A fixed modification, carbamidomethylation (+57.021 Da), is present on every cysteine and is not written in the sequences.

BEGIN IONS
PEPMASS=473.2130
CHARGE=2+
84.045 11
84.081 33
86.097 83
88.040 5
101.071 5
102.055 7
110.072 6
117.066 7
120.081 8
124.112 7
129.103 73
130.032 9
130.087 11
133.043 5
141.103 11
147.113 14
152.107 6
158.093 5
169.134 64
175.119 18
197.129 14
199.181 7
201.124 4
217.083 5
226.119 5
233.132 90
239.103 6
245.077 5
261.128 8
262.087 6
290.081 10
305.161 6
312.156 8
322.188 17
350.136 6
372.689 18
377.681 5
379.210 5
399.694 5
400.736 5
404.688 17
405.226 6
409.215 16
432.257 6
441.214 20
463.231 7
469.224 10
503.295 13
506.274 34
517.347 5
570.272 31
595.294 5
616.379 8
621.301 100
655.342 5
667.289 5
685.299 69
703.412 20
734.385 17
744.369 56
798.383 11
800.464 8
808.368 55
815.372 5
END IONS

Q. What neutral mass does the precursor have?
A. First m/z − 1.00728, then × 2: 944.411 Da.

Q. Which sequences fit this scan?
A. M[Oxidation]IDTM[Oxidation]FR
Confidence in the match: very strong, 99%

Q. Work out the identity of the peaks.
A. y5-CH4SO 621.301 | a2 233.132 | immonium L/I 86.097 | y5 685.299 | y4-CH4SO 506.274 | y4 570.272 | p-CH4SO(2+) 441.214 | y1 175.119 | y2 322.188 | y6-CH4SO 734.385 | b2-CH4SO 197.129 | y6 798.383 | y3 469.224 | b3-CH4SO 312.156 | immonium F 120.081 | b2 261.128 | y2-NH3 305.161 | y3-CH4SO 405.226 | immonium D 88.040 | y6(2+) 399.694 | y5-H2O 667.289 | y1-NH3 158.093

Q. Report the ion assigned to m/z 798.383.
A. The peak at m/z 798.383 comes from y6, that is, the last 6 residues (IDTMFR), charge 1+.

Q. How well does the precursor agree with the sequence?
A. Calc. m/z 473.2121, error +2.0 ppm.

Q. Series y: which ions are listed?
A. y1, y2, y3, y4, y5 and y6.

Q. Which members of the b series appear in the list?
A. b2.